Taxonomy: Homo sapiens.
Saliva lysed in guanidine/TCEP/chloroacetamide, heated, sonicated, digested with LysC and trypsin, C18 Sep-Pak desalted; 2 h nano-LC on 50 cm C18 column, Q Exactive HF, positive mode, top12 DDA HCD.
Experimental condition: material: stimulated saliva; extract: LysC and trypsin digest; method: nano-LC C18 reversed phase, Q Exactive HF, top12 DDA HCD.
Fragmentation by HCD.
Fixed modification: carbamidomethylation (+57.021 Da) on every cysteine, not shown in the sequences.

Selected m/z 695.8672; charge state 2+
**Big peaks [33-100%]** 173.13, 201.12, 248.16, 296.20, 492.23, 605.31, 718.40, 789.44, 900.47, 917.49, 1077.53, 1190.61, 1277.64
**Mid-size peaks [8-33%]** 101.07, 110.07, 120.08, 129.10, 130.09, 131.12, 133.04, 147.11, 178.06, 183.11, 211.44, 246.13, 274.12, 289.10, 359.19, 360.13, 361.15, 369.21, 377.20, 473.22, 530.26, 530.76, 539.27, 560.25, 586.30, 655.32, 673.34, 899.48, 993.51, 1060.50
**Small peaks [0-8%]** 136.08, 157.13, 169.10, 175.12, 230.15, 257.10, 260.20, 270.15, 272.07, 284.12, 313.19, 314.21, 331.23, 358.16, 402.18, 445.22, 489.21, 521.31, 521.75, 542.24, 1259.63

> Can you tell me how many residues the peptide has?
12 residues long.

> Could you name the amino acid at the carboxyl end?
Lysine [K].

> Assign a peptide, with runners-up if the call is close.
ISLCQAILDETK (confidence 99%)

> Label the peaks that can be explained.
789.44: y7; 1077.53: y9; 605.31: y5; 917.49: y8; 718.40: y6; 173.13: a2; 201.12: b2; 492.23: y4; 1277.64: y11; 900.47: y8-NH3; 248.16: y2; 1190.61: y10; 296.20: b3-H2O; 539.27: y9 2+; 289.10: CQ internal; 473.22: LCQA internal; 133.04: immonium C(cam); 274.12: LC internal; 360.13: CQA internal; 147.11: y1; 359.19: y3-H2O; 899.48: y8-H2O; 377.20: y3; 129.10: y1-H2O; 183.11: b2-H2O; 530.76: y9-NH3 2+; 530.26: y9-H2O 2+; 130.09: y1-NH3; 673.34: b6; 246.13: LC-CO internal; 655.32: b6-H2O; 1060.50: y9-NH3; 101.07: immonium Q; 361.15: SLC internal; 402.18: LCQ internal; 1259.63: y11-H2O; 230.15: y2-H2O; 314.21: b3; 489.21: SLCQ internal; 358.16: LDE internal; 313.19: QAI internal

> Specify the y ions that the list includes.
y1, y2, y3, y4, y5, y6, y7, y8, y9, y10 and y11.

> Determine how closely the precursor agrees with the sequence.
Since the calculated m/z is 695.8660, the error works out to +1.8 ppm.

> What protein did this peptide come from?
Annexin A1 (ANXA1, P04083), residues 321 to 332.